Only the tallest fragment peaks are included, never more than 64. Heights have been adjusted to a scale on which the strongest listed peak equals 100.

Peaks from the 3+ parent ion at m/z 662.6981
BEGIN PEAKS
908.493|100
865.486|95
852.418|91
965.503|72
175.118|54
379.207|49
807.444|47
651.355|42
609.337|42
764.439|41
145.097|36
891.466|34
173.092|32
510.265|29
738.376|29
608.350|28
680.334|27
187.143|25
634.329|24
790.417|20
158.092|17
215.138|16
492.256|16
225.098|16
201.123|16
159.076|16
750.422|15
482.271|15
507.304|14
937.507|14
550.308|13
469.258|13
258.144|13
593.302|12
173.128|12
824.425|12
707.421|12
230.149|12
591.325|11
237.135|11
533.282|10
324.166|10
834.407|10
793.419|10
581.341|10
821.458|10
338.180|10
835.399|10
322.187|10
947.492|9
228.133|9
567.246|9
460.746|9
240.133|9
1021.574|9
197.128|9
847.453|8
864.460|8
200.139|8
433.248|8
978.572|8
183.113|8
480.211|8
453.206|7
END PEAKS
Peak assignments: none made
Best hit: unassigned

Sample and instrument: The sample was digested using trypsin. Fragmentation was carried out by HCD.